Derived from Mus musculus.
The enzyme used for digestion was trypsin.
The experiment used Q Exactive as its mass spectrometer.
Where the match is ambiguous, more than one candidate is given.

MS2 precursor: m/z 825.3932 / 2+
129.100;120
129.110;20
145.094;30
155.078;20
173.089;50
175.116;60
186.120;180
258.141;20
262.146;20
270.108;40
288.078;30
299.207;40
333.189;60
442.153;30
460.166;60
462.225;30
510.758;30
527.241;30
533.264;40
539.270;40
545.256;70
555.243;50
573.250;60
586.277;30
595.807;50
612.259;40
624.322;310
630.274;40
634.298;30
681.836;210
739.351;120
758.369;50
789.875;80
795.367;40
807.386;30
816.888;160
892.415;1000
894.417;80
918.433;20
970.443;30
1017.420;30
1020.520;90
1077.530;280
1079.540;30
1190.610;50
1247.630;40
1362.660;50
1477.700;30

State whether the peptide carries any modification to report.
Yes, the following: deamidation on N4.

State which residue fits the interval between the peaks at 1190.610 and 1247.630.
Spacing 57.020 -> glycine (G), residue mass 57.021.

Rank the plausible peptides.
  ATDN[Deamidated]GLGKPDFAEASR, very strong

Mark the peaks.
173.089: b2; 175.116: y1; 262.146: y2; 270.108: b3-H2O; 299.207: internal-LGK; 333.189: y3; 442.153: b5-H2O; 460.166: b5; 462.225: y4; 510.758: y9^2; 533.264: y5; 539.270: y10^2; 545.256: a6; 555.243: b6-H2O; 573.250: b6; 586.277: b12-NH3^2; 595.807: y11^2; 612.259: b7-H2O; 624.322: y12^2; 630.274: b7; 681.836: y13^2; 739.351: y14^2; 758.369: b8; 789.875: y15^2; 795.367: y7; 816.888: precursor-NH3^2; 892.415: y8; 970.443: b10; 1020.520: y9; 1077.530: y10; 1190.610: y11; 1247.630: y12; 1362.660: y13; 1477.700: y14

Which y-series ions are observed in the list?
y1, y2, y3, y4, y5, y7, y8, y9, y10, y11, y12, y13, y14 and y15.

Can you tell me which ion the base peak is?
The peak at m/z 892.415 is assigned to y8, which represents the last 8 residues (PDFAEASR), charge 1+.